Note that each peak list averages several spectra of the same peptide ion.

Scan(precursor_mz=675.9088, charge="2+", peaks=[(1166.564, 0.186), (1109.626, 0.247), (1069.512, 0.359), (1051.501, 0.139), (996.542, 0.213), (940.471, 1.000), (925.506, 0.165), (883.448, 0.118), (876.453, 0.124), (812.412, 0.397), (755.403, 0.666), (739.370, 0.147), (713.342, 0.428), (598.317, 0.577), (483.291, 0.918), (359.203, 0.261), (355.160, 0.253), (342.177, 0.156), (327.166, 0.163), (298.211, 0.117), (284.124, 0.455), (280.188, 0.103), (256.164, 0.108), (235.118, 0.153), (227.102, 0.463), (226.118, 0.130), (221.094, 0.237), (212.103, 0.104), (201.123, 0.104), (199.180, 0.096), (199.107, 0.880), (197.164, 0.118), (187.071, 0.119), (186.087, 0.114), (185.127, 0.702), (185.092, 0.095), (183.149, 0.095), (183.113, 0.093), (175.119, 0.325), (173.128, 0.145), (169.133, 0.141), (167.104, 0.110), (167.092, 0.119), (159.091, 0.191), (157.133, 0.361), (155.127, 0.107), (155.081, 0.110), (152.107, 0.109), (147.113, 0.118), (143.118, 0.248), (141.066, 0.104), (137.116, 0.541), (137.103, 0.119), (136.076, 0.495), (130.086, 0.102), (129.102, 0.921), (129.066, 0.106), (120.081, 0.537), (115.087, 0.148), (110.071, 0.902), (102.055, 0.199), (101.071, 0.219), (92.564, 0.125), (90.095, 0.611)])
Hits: {"KLLAAVPVAEPSR": "good, 90%"}
Chemical formula: C61H107N17O17
Theoretical neutral mass: 1349.8031 Da
Cleavages seen: 6 of 12
Labelled peaks:
| m/z | ion |
|---|---|
| 102.055 | immonium E |
| 175.119 | y1 |
| 342.177 | y3-NH3 |
| 359.203 | y3 |
| 755.403 | y7 |
| 925.506 | y9 |
| 996.542 | y10 |
| 1109.626 | y11 |

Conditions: The sample analysed here came from Escherichia coli. The technique used to fragment the peptides was HCD.